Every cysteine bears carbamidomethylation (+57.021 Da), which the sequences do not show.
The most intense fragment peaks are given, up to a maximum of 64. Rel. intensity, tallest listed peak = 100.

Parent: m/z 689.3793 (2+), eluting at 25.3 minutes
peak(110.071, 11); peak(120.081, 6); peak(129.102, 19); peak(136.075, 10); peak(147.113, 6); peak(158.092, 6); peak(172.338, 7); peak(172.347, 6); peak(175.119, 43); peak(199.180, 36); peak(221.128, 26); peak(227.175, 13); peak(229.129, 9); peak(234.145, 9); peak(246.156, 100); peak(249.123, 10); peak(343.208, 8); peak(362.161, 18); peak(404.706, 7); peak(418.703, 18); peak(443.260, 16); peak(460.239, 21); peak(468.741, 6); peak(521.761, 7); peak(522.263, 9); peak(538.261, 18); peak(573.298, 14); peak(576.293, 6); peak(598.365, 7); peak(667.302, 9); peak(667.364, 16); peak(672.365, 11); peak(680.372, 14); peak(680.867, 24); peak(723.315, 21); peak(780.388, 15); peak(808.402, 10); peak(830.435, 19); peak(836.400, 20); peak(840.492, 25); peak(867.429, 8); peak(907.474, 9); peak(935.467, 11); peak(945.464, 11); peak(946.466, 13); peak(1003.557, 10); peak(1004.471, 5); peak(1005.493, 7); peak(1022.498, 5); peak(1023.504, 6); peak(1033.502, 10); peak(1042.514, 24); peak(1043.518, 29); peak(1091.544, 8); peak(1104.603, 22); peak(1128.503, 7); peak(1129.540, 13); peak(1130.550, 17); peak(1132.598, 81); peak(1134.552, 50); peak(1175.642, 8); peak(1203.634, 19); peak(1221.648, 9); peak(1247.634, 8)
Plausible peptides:
* IITNRLEYEAR - firm, 99%
Calculated mass: 1376.7412 Da; Explained intensity: 54%; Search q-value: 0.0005; Source protein: Ethanolamine-phosphate cytidylyltransferase (PCYT2, Q99447); Residues: 349-359; Protein's organism: Homo sapiens; Residues the ladder does not order: T3-R5
Labelled peaks: {"246.156": "y_2", "1132.598": "b_9", "1134.552": "y_9-17", "175.119": "y_1", "199.180": "a_2", "840.492": "b_7", "680.867": "parent-17^2", "1104.603": "a_9", "460.239": "y_7-17^2", "1203.634": "b_10", "538.261": "y_4", "780.388": "y_6", "680.372": "parent-18^2", "227.175": "b_2", "1003.557": "b_8", "136.075": "imm Y", "1033.502": "y_8-17", "229.129": "y_2-17", "667.302": "y_5", "1247.634": "y_10-17", "1175.642": "a_10", "598.365": "b_5", "158.092": "y_1-17", "576.293": "y_9^2"}

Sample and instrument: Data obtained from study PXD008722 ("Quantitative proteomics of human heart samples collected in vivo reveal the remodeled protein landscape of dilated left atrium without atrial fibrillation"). Sampled organism(s): Homo sapiens. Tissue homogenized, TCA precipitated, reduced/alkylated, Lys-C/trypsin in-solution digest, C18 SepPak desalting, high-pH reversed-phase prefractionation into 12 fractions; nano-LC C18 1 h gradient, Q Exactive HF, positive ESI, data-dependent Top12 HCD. Conditions of this sample: material: right atrium biopsy; clinical group: mitral valve regurgitation; fraction: 2. Digestion was done with trypsin. Acquired with HCD fragmentation.